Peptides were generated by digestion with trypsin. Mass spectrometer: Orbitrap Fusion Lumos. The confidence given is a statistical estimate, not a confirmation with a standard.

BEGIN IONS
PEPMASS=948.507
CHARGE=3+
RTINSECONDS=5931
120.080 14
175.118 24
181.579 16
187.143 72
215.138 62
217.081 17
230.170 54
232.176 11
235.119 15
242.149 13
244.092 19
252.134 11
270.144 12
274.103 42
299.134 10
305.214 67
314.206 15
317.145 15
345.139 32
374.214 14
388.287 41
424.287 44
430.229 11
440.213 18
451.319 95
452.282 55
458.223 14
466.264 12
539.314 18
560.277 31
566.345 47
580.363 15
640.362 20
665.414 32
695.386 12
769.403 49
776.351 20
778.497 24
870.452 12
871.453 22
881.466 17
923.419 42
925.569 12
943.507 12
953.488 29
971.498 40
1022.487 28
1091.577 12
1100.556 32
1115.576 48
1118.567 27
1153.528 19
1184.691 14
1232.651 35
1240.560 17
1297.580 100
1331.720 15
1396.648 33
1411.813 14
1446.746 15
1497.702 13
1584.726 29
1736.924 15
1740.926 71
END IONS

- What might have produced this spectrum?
  TDGALLVNAM[Oxidation]FFK[TMTpro]PHWDEK[TMTpro], secure

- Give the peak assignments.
  451.319,y1
580.363,y2
695.386,y3
881.466,y4
1115.576,y6
217.081,b2
274.103,b3
345.139,b4
458.223,b5
440.213,b5-H2O
317.145,a4
430.229,a5
120.080,imm(F)
305.214,intact tag

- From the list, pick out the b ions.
  b2, b3, b4 and b5.

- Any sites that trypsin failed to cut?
  There are none.